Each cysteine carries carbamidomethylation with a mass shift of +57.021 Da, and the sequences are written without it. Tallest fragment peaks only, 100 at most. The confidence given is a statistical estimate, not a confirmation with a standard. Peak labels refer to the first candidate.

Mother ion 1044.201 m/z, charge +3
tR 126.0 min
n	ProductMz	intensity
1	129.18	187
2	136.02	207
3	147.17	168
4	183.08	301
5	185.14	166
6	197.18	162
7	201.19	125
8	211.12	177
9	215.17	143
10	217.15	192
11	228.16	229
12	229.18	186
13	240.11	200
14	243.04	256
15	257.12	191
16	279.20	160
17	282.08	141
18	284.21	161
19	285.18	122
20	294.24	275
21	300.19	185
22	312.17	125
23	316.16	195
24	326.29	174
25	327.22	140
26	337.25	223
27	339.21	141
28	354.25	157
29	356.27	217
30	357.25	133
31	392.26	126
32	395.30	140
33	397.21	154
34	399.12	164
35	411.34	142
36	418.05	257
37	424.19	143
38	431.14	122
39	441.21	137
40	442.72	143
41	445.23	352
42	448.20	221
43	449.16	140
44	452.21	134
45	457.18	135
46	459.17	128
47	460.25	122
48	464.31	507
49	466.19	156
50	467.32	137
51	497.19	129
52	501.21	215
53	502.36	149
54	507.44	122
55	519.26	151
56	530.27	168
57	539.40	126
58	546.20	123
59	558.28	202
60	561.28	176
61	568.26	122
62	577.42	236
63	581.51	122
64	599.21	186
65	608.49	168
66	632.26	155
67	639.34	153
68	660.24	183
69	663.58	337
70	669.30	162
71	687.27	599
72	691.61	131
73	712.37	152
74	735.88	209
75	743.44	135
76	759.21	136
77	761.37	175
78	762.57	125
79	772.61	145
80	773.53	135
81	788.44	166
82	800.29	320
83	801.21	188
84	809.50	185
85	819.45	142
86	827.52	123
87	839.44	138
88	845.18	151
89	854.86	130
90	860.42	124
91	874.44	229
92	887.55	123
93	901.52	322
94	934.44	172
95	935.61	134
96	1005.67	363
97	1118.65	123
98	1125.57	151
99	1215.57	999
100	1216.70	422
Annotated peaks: 147.17 [y1] | 217.15 [b2] | 294.24 [y2] | 316.16 [b3] | 445.23 [b4] | 464.31 [y4] | 530.27 [a5] | 558.28 [b5] | 577.42 [y5] | 669.30 [b6-H2O] | 687.27 [b6] | 800.29 [b7] | 801.21 [b7 13C] | 819.45 [y7] | 901.52 [b8] | 1005.67 [y9] | 1118.65 [y10] | 1215.57 [y11] | 1216.70 [y11 13C]
Candidates:
1. TDVELELTCEQLEVQQPIADELLGLFK, probability 99%
PTMs: only the fixed ones | Matched intensity: 31% | Cleavages seen: 15 of 26 | Neutral mass: 3129.581 Da | Order taken from the database: T1-D2, C9-Q16, A19-D20, E21-L22, G24-L25

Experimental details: The sample: organism: Salmonella enterica serovar Typhimurium; material: cells; medium: M9CA medium with glucose. Proteolysis was carried out with trypsin. These spectra were measured on Orbitrap Fusion Lumos. Fragments were measured at unit resolution, so match them within 0.5 m/z.